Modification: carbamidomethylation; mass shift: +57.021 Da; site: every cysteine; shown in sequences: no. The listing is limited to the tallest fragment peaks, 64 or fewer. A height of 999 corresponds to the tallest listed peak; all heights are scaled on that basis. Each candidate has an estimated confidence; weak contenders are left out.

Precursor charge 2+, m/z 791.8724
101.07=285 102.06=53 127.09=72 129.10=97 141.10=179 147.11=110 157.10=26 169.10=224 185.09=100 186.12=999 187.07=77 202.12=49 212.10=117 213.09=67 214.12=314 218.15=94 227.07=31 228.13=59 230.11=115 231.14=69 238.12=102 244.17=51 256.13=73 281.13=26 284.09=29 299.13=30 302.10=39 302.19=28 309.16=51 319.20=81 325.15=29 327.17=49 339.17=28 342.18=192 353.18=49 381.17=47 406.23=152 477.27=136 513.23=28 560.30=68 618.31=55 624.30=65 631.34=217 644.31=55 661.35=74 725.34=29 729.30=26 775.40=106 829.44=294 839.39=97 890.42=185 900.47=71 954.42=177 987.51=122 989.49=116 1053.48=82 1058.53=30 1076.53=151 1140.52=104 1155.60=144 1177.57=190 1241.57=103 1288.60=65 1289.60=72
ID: NVQTSVDNTM[+15.9949]ASTAK
How sure: near certain, 99%
Other contenders: none found
Calculated monoisotopic mass: 1581.7305 Da
Backbone bonds with an ion: 12 of 14
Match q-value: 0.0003
Protein's organism: Phaeodactylum tricornutum
Observed mass: 1581.730 Da
Assigned peaks: [(101.07, "Q immonium"), (129.10, "y1-H2O+"), (147.11, "y1+"), (186.12, "a2+"), (214.12, "b2+"), (218.15, "y2+"), (319.20, "y3+"), (325.15, "b3-NH3+"), (342.18, "b3+"), (406.23, "y4+"), (477.27, "y5+"), (513.23, "b5-NH3+"), (560.30, "y6-CH4SO+"), (624.30, "y6+"), (661.35, "y7-CH4SO+"), (725.34, "y7+"), (839.39, "y8+"), (890.42, "y9-CH4SO+"), (954.42, "y9+"), (989.49, "y10-CH4SO+"), (1076.53, "y11-CH4SO+"), (1140.52, "y11+"), (1177.57, "y12-CH4SO+"), (1241.57, "y12+")]

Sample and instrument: organism=Phaeodactylum tricornutum. Experimental condition: strain: Pt1 CCMP2561; material: cells; time: 7 days. Proteolytic enzyme: trypsin. Instrument: Q Exactive HF (fragmentation by HCD).